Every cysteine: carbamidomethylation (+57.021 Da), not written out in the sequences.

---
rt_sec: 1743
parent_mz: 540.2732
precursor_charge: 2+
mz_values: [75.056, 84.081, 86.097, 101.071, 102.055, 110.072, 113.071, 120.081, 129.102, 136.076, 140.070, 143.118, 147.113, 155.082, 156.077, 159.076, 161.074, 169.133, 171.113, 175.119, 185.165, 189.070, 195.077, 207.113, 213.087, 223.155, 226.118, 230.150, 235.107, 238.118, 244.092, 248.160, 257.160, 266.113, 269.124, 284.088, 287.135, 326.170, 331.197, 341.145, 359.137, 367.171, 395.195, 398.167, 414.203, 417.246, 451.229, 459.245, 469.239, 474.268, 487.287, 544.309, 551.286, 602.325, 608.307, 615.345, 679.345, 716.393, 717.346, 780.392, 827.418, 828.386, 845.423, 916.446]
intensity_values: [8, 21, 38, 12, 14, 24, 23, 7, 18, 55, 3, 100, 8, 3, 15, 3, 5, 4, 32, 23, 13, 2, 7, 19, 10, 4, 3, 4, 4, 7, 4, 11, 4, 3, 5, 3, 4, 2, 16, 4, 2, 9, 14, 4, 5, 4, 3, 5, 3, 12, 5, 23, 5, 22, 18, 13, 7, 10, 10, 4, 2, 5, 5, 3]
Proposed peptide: GIETAGGVM[Oxidation]TK
Assignment confidence: very high
Calculated mass: 1078.5329 Da
Explained intensity: 49%
Backbone bonds with an ion: 8 of 10
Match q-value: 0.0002
Measured neutral mass: 1078.532 Da
Specificity: one end was not made by the enzyme
Peak annotations: 147.113 is y1, 248.160 is y2, 395.195 is y3, 551.286 is y5, 608.307 is y6, 679.345 is y7, 780.392 is y8, 171.113 is b2, 129.102 is y1-H2O, 230.150 is y2-H2O, 331.197 is y3-CH4SO, 487.287 is y5-CH4SO, 544.309 is y6-CH4SO, 615.345 is y7-CH4SO, 716.393 is y8-CH4SO, 143.118 is a2, 287.135 is TAGG internal, 84.081 is imm. K-NH3, 86.097 is imm. L/I, 102.055 is imm. E

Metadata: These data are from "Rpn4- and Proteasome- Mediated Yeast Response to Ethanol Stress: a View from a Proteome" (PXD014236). Sample from Saccharomyces cerevisiae. The sample: medium: YPD. Digestion: trypsin. The instrument was Q Exactive HF.